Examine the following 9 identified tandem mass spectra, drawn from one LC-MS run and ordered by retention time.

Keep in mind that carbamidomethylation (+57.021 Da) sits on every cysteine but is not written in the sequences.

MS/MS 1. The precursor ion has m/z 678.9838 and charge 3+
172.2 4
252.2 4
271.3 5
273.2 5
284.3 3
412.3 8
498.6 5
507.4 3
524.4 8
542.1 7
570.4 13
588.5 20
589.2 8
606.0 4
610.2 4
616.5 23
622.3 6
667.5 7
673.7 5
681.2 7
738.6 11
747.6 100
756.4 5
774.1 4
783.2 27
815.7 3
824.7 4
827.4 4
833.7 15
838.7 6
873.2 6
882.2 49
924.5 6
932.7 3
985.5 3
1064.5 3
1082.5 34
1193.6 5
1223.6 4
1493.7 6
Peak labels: y2 +HD at 271.3 | y5 +PTT at 570.4 | y7 +GE at 756.4 | y8 +A at 827.4 | y10 +GT at 985.5 | y11 +P at 1082.5 | y11++ at 542.1 | y12++ +K at 606.0 | y15 +PGE at 1493.7 | y15++ at 747.6 | y16++ +A at 783.2 | y17++ +T at 833.7 | y18++ +P at 882.2 | y18+++ at 588.5 | y19++ +T at 932.7 | b2 +GN at 172.2 | b3 +T at 273.2 | y6-H2O at 681.2 | y11-H2O at 1064.5 | y12-NH3 at 1193.6 | y18-H2O++ at 873.2 | b6-H2O at 524.4 | y19-H2O+++ or y19-NH3+++ at 616.5 | y15-H2O++ or y7-H2O at 738.6
Putative peptide: GNTPTAPGEKPGTAGEPTTHD
Certainty: almost certain, 99%
Alternative assignments: none
Molecular formula: C84H131N25O34 | Theoretical neutral mass: 2033.9290 Da | Intensity explained: 82% | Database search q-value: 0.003 | Neutral mass: 2033.930 Da

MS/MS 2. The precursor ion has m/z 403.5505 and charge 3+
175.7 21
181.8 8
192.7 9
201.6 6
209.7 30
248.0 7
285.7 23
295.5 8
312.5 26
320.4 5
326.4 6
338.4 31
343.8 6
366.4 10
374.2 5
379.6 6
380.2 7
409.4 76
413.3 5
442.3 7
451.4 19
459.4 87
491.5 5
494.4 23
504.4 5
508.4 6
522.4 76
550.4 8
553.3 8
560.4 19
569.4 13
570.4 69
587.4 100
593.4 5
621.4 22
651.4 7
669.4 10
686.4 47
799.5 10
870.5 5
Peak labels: y2 +HR at 312.5 | y3 +F at 459.4 | y4 +Q at 587.4 | y5 +V at 686.4 | y5++ at 343.8 | y6 +I at 799.5 | y7 +A at 870.5 | b3 +AHE at 338.4 | b4 +A at 409.4 | b5 +I at 522.4 | b6 +V at 621.4 | y3-NH3 at 442.3 | y4-NH3 at 570.4 | y5-NH3 at 669.4 | y8-H2O++ at 491.5 | b5-H2O at 504.4 | b7-H2O++ at 366.4 | b9-H2O++ at 508.4
Putative peptide: AHEAIVQFHR at M+1
Certainty: almost certain, 98%
Alternative assignments: none
Molecular formula: C54H82N18O14 | Theoretical neutral mass: 1206.6258 Da | Intensity explained: 71% | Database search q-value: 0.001 | Neutral mass: 1207.630 Da (M+1 peak)

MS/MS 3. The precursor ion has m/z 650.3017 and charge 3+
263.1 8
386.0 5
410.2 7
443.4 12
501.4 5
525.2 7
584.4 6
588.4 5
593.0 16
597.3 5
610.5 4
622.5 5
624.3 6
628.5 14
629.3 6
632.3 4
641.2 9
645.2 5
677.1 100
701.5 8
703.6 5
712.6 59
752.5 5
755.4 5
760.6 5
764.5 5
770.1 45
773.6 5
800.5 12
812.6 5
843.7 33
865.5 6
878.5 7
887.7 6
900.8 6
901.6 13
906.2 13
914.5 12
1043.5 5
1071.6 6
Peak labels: y5 at 501.4 | y8++ +DRL at 443.4 | y11++ +PSD at 593.0 | y12++ +A at 628.5 | y13++ +P at 677.1 | y14++ +A at 712.6 | y15++ +D at 770.1 | y16++ +F at 843.7 | b2 +M[+15.9949]D at 263.1 | b3 +F at 410.2 | b4 +D at 525.2 | y6-NH3 at 597.3 | y7-H2O at 752.5
Putative peptide: M[+15.9949]DFDAPAPSDDRLPAGTR at M+1
Certainty: almost certain, 99%
Alternative assignments: none
Molecular formula: C81H126N24O30S | Theoretical neutral mass: 1946.8792 Da | Intensity explained: 64% | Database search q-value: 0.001 | Neutral mass: 1947.883 Da (M+1 peak)

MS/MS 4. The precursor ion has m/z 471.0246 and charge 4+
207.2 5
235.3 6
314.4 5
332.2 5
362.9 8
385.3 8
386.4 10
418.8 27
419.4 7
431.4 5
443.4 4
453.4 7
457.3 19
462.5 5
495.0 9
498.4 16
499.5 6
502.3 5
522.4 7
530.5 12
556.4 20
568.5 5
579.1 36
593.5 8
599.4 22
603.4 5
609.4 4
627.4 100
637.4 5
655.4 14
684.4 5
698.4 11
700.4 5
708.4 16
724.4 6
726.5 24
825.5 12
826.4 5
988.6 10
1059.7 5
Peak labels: y4 at 457.3 | y5 +V at 556.4 | y6 +V at 655.4 | y7 +A at 726.5 | y8 +V at 825.5 | y9 +Y at 988.6 | y9++ at 495.0 | y10 +A at 1059.7 | y10++ at 530.5 | y11++ +P at 579.1 | y11+++ at 386.4 | y12+++ +P at 418.8 | b3 +LRD at 385.3 | b4 +L at 498.4 | b5++ +E at 314.4 | b6 +P at 724.4 | b6++ at 362.9 | y6-H2O at 637.4 | b5-H2O at 609.4 | a5 at 599.4 | y12++ or b5 at 627.4 | b4 isotope at 499.5 | y8 isotope at 826.4
Putative peptide: LRDLEPPAYVAVVGKPR at M+1
Certainty: almost certain, 99%
Alternative assignments: none
Molecular formula: C86H142N24O23 | Theoretical neutral mass: 1879.0680 Da | Intensity explained: 78% | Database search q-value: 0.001 | Neutral mass: 1880.069 Da (M+1 peak)

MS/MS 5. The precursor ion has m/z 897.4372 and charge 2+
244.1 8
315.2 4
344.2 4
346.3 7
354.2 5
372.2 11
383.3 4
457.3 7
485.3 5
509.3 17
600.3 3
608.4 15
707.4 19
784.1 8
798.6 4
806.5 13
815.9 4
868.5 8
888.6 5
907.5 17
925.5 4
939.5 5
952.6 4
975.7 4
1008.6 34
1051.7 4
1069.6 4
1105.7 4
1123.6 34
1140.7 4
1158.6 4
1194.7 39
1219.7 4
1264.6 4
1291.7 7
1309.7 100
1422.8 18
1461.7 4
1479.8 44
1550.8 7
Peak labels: y4 at 346.3 | y5 +Y at 509.3 | y6 +V at 608.4 | y7 +V at 707.4 | y8 +V at 806.5 | y9 +T at 907.5 | y10 +T at 1008.6 | y11 +D at 1123.6 | y12 +A at 1194.7 | y13 +D at 1309.7 | y14 +I at 1422.8 | y15 +G at 1479.8 | y16 +A at 1550.8 | b3 +N[+0.9840]GA at 244.1 | b4 +A at 315.2 | b5 +G at 372.2 | b6 +I at 485.3 | b7 +D at 600.3 | y11-H2O at 1105.7 | y13-H2O at 1291.7 | y15-H2O at 1461.7 | b5-H2O at 354.2 | b12-H2O at 1069.6 | a5 at 344.2 | a6 at 457.3 | a13 at 1158.6 | prec-H2O++ at 888.6
Putative peptide: N[+0.9840]GAAGIDADTTVVVYGGGR
Certainty: highly likely, 95%
Alternative assignments: none
Molecular formula: C75H120N22O29 | Theoretical neutral mass: 1792.8592 Da | Intensity explained: 88% | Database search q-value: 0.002 | Neutral mass: 1792.860 Da

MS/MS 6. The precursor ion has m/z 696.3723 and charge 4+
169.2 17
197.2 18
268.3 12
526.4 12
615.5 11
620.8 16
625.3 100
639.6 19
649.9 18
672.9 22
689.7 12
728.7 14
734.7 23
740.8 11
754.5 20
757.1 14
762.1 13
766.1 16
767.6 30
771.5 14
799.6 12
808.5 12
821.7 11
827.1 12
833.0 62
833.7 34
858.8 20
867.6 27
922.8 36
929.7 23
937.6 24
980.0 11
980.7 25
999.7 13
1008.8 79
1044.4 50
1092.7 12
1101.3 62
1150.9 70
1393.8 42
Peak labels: y4 at 526.4 | y5 +L at 639.6 | y6 +D at 754.5 | y7 +L at 867.6 | y8 +L at 980.7 | y12 at 1393.8 | y13++ +H at 766.1 | y15++ +GQ at 858.8 | y17++ +GA at 922.8 | y17+++ at 615.5 | y18++ +D at 980.0 | y19++ +G at 1008.8 | y19+++ at 672.9 | y20++ +A at 1044.4 | y21++ +N at 1101.3 | y22++ +V at 1150.9 | y22+++ at 767.6 | y24+++ +PV at 833.0 | y13-H2O++ at 757.1 | y19-H2O++ at 999.7 | b2-H2O at 169.2 | b3-H2O at 268.3 | b16-H2O++ or y21+++ at 734.7
Putative peptide: VSVPVVNAGDGAGQHPSQTLLDLHTIR at M+1
Certainty: almost certain, 98%
Alternative assignments: none
Molecular formula: C120H197N37O39 | Theoretical neutral mass: 2780.4569 Da | Intensity explained: 66% | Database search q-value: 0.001 | Neutral mass: 2781.460 Da (M+1 peak)

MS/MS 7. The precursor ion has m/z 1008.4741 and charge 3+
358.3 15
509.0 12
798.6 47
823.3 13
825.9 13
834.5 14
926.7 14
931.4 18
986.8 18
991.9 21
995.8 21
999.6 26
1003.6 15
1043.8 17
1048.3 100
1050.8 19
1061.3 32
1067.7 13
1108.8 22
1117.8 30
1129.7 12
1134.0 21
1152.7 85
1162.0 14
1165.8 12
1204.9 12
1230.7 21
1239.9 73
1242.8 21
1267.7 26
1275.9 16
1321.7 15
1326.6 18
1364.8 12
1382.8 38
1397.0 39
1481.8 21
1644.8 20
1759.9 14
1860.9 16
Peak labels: y8 at 798.6 | y9 +K at 926.7 | y11 +PE at 1152.7 | y12 +D at 1267.7 | y13 +D at 1382.8 | y14 +V at 1481.8 | y15 +Y at 1644.8 | y15++ at 823.3 | y16 +D at 1759.9 | y17 +T at 1860.9 | y17++ at 931.4 | y18++ +E at 995.8 | y19++ +M at 1061.3 | y20++ +L at 1117.8 | y22++ +PF at 1239.9 | b21++ at 1162.0 | y13-H2O at 1364.8 | y20-H2O++ at 1108.8 | y22-H2O++ at 1230.7
Putative peptide: AAESGEPFLMETDYVDDPEKPGMVLGPK at M+1
Certainty: highly likely, 90%
Alternative assignments: none
Molecular formula: C133H204N30O46S2 | Theoretical neutral mass: 3021.3987 Da | Intensity explained: 54% | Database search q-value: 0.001 | Neutral mass: 3022.400 Da (M+1 peak)

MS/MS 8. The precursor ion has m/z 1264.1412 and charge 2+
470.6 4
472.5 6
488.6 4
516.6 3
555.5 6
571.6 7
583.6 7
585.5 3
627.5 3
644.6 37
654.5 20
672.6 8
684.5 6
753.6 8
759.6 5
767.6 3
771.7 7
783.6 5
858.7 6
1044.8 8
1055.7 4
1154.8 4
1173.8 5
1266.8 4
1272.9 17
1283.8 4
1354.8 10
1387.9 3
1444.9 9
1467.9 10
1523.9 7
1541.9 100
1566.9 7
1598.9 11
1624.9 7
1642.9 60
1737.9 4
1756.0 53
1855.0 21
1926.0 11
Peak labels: y5 at 516.6 | y7 +GA at 644.6 | y8 +D at 759.6 | y9 +V at 858.7 | y11 +SV at 1044.8 | y12 +E at 1173.8 | y13 +V at 1272.9 | y14 +D at 1387.9 | y15 +G at 1444.9 | y16 +P at 1541.9 | y17 +T at 1642.9 | y18 +I at 1756.0 | y19 +V at 1855.0 | y20 +A at 1926.0 | b7 at 672.6 | y7-NH3 at 627.5 | y16-H2O at 1523.9 | y17-H2O at 1624.9 | y18-H2O at 1737.9 | y24-H2O++ at 1154.8 | b5-H2O at 470.6 | b6-H2O at 583.6 | b7-H2O at 654.5 | b8-H2O at 753.6
Putative peptide: TVDGDLAVITPGDVESVVDGAGGINR at M+1
Certainty: almost certain, 99%
Alternative assignments: none
Molecular formula: C106H176N30O41 | Theoretical neutral mass: 2525.2609 Da | Intensity explained: 81% | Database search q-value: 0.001 | Neutral mass: 2526.268 Da (M+1 peak)

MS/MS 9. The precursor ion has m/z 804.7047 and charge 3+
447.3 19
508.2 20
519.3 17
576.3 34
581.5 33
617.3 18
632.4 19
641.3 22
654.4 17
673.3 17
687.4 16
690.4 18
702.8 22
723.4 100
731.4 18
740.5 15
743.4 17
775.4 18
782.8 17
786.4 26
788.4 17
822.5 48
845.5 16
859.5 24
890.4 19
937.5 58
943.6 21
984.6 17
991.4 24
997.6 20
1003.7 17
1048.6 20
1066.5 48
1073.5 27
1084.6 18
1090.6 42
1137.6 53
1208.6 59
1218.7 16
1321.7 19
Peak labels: y4 at 447.3 | y5 +E at 576.3 | y6 +F at 723.4 | y7 +V at 822.5 | y8 +D at 937.5 | y9 +E at 1066.5 | y10 +A at 1137.6 | y11 +A at 1208.6 | y12 +I at 1321.7 | b9 at 991.4 | b10 +V at 1090.6 | b13++ +IAA at 673.3 | y9-H2O at 1048.6 | b6-NH3 at 617.3 | b8-NH3 at 859.5 | b10-NH3 at 1073.5 | b15-H2O++ at 786.4
Putative peptide: GEFEGNLEDVIAAEDVFENASR at M+1
Certainty: highly likely, 90%
Alternative assignments: none
Molecular formula: C103H155N27O40 | Theoretical neutral mass: 2410.0925 Da | Intensity explained: 60% | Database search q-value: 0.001 | Neutral mass: 2411.092 Da (M+1 peak)

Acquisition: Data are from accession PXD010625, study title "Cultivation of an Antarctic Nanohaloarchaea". Sample conditions: run type: fraction series; organism: Candidatus Nanohaloarchaeum antarcticus with Halorubrum lacusprofundi (enrichment co-culture); material: cells (whole cell protein extract); extract: SDS-PAGE gel slice, in-gel trypsin digest; fraction: gel slice below 52 kDa. Digestion protease: trypsin. The mass spectrometer was Orbitrap Fusion Lumos. MS2 resolution: low (0.5 m/z tolerance).